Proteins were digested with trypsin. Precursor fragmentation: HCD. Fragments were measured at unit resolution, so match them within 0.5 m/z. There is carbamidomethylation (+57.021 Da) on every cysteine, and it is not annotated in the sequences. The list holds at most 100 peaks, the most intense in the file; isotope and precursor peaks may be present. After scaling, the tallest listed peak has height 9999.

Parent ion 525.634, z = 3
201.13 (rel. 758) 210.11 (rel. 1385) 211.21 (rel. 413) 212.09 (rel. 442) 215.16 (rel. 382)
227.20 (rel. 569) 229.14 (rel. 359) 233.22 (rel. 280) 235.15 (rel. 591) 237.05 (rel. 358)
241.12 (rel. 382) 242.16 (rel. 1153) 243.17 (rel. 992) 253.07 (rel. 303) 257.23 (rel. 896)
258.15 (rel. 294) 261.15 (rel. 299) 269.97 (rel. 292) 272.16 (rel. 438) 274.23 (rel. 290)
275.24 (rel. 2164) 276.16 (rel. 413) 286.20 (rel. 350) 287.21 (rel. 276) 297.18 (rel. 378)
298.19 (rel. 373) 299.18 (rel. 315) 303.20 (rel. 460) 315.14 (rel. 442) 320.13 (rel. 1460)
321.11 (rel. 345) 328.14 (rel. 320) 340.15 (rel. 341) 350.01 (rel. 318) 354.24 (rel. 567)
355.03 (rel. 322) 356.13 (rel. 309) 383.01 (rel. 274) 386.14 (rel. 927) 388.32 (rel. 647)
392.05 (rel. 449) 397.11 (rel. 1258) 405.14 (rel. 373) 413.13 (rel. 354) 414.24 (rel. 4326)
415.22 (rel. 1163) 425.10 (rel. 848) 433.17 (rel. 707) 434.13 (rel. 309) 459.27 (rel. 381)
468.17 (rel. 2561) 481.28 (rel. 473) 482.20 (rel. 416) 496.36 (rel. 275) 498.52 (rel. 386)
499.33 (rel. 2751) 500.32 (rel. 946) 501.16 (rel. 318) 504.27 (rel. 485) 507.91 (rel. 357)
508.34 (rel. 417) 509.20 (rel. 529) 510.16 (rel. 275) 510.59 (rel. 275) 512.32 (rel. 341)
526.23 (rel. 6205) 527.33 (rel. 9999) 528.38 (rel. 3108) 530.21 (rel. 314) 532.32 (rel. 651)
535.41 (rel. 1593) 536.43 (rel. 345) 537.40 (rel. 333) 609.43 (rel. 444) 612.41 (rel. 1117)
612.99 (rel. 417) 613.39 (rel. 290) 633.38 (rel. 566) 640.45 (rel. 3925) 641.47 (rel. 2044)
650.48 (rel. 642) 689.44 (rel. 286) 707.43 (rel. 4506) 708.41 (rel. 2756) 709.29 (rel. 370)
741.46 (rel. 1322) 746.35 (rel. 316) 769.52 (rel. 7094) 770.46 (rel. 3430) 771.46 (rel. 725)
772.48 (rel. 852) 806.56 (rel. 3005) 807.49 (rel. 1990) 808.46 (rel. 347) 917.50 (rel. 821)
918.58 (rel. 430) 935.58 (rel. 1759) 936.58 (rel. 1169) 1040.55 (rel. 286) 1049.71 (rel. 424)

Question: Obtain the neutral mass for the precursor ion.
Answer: In daltons, 1573.880, from (m/z − 1.00728) × 3.

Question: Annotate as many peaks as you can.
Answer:
m/z 275.24: y2 +KK
m/z 388.32: y3 +L
m/z 535.41: y4 +F
m/z 650.48: y5 +D
m/z 707.43: y6 +G
m/z 354.24: y6++
m/z 806.56: y7 +V
m/z 935.58: y8 +E
m/z 468.17: y8++
m/z 286.20: b2 +RE
m/z 414.24: b3 +Q
m/z 640.45: b5 +LL
m/z 769.52: b6 +E
m/z 1040.55: b9 +VGD
m/z 257.23: y2-H2O
m/z 633.38: y5-NH3
m/z 499.33: a4
m/z 612.41: a5
m/z 415.22: b3 13C
m/z 536.43: y4 13C
m/z 641.47: b5 13C
m/z 770.46: b6 13C
m/z 807.49: y7 13C
m/z 936.58: y8 13C

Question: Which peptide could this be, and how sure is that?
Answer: REQLLEVGDFLKK
P(correct): 0.99

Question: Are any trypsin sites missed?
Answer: Yes: after R1 and K12 (2 in all).